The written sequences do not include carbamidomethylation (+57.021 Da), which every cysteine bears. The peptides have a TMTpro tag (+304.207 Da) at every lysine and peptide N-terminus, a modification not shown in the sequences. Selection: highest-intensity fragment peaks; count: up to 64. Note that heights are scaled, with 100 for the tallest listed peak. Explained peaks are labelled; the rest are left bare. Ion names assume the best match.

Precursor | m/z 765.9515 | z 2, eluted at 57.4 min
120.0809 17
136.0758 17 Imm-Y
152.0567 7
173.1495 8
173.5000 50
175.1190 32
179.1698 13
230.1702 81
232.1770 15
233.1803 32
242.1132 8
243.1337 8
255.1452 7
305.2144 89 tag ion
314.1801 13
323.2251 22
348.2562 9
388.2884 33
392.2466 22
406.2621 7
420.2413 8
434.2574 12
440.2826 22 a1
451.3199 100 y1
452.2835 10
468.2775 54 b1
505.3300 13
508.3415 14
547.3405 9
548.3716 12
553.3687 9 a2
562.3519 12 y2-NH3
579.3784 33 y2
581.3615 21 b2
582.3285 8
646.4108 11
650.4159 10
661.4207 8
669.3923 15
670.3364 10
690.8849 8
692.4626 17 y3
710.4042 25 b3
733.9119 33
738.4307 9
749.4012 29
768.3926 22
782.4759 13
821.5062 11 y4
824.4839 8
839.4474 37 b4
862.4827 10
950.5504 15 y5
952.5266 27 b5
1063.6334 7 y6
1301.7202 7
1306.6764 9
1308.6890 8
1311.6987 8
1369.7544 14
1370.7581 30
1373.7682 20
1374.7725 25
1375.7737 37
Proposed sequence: YLEELQK [probable]; or YIEELQK [outside chance]
These differ only by I and L, which have the same mass.
Mods: only the fixed ones; Molecular formula: C58[13C]14H117N11[15N]4O20; Calculated mass: 1529.8950 Da; Matched intensity: 38%; Residues the ladder does not order: none

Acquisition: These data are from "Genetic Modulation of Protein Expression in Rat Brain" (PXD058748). Species sampled: Rattus norvegicus. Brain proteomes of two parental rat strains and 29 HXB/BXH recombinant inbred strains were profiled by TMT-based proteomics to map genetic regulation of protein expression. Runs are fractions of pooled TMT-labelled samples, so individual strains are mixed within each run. Protease for the digest: trypsin. Mass spectrometer Orbitrap Fusion, fragmentation HCD.